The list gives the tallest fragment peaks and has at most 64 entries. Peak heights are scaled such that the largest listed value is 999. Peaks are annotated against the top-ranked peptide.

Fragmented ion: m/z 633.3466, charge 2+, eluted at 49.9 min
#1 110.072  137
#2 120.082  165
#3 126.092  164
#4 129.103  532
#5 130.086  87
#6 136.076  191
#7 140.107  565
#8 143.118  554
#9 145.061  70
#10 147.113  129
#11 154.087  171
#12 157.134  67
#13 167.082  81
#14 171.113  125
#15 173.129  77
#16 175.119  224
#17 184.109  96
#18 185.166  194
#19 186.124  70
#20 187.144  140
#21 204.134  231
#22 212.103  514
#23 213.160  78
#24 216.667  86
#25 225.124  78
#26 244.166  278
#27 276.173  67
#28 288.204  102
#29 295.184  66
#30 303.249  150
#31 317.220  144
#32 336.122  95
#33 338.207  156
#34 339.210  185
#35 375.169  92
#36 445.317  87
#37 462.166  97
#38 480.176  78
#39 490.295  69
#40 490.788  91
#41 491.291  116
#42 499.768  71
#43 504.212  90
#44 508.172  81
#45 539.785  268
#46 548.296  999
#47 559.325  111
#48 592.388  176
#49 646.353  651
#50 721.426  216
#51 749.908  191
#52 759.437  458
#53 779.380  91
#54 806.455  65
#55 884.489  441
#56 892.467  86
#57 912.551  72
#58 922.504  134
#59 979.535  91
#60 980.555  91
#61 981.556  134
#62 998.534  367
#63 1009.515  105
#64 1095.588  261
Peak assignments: y1 +K 147.113 | y2 +G 204.134 | y3 +L 317.220 | y4 +K 445.317 | y5 +F 592.388 | y6 +E 721.426 | y7 +Y 884.489 | y8 +N 998.534 | y8^2 499.768 | y9 +P 1095.588 | y9^2 548.296 | b2 +GI 171.113 | y1-H2O 129.103 | y1-NH3 130.086 | y2-H2O 186.124 | y9-NH3^2 539.785 | a2 143.118 | PNY internal 375.169 | PNYE internal 504.212 | imm. F 120.082 | imm. Y 136.076
Peptide: GIPNYEFKLGK (prob. 99%)
Chemical formula: C60H92N14O16
Error: -2.3 ppm
Explained intensity: 44%
Backbone bonds with an ion: 9 of 10
Source protein: Ubiquitin recognition factor in ER-associated degradation protein 1 (UFD1, Q92890)
Location: 257-267
Organism: Homo sapiens
Precursor neutral mass: 1264.679 Da

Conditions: The origin of the sample is Homo sapiens. Sample conditions: strain: U2OS; material: cells (histone gel bands from total extract). Digestion protease: trypsin. Instrument: Q Exactive HF; fragmentation: HCD.